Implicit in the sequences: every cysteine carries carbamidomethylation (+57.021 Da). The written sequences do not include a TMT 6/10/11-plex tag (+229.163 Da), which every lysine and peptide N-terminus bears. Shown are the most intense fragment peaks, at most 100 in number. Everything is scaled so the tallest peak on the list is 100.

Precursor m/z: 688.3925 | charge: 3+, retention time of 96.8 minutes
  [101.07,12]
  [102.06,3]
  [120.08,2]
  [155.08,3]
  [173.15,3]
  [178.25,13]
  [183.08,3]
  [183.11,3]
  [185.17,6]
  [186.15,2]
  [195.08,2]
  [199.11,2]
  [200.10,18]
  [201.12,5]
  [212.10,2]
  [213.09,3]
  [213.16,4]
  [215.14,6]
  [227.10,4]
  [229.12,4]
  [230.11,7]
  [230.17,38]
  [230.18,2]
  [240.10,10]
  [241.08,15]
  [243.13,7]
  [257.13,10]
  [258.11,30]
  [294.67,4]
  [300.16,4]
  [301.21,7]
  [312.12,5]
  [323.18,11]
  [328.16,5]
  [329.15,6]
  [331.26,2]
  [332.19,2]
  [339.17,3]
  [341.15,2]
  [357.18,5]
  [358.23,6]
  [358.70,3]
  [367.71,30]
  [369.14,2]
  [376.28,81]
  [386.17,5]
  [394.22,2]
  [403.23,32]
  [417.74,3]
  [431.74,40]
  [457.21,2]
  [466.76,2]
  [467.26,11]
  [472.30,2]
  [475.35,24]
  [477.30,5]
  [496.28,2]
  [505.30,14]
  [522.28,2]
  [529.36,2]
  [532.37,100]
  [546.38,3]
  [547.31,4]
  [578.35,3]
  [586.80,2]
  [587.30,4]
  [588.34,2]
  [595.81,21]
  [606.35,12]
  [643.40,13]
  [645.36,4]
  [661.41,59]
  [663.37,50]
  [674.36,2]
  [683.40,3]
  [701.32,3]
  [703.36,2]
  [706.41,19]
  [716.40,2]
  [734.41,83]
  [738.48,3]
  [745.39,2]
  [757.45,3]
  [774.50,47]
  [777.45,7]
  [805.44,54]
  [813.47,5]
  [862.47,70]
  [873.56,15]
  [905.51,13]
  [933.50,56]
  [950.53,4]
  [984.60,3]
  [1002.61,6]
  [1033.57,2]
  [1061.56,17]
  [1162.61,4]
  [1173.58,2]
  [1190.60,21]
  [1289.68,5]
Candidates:
- AGFTGAAGAQEVLEGVK (0.99)
Modifications: only the fixed ones; Chemical formula: C86[13C]8H153N21[15N]2O28; Precursor error: +4.5 ppm; Source protein: Hydrogenase (NiFe) small subunit HydA (Dhaf_3271, B8G2D9); Protein positions: 171-187; Protein's organism: Desulfitobacterium hafniense
What each peak is:
376.28  y1
475.35  y2
532.37  y3
661.41  y4
774.50  y5
873.56  y6
1002.61  y7
301.21  b1
358.23  b2
505.30  b3
606.35  b4
663.37  b5
734.41  b6
805.44  b7
862.47  b8
933.50  b9
1061.56  b10
1190.60  b11
1289.68  b12
643.40  y4-H2O
984.60  y7-H2O
588.34  b4-H2O
645.36  b5-H2O
716.40  b6-H2O
1173.58  b11-NH3
477.30  a3
578.35  a4
706.41  a6
777.45  a7
905.51  a9
1033.57  a10
1162.61  a11
185.17  internal-VL-CO
200.10  internal-AQ
201.12  internal-EV-CO
212.10  internal-TGA-H2O
213.16  internal-VL
215.14  internal-LE-CO
229.12  internal-EV
230.11  internal-TGA
240.10  internal-QE-H2O
243.13  internal-LE
257.13  internal-GAQ
258.11  internal-QE
300.16  internal-LEG
328.16  internal-AGAQ
329.15  internal-AQE
339.17  internal-QEV-H2O
357.18  internal-QEV
386.17  internal-GAQE
101.07  immonium Q
102.06  immonium E
120.08  immonium F
230.17  tag ion

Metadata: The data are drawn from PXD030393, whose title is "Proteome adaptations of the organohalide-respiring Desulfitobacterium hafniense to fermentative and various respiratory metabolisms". This sample is of Desulfitobacterium hafniense DCB-2 origin. Conditions of this sample: strain: DCB-2; material: cells; extract: OFF-Gel peptide fraction; fraction: 02. Cleaved with trypsin. Mass spectrometer: Orbitrap Fusion Lumos. Fragmentation method: HCD.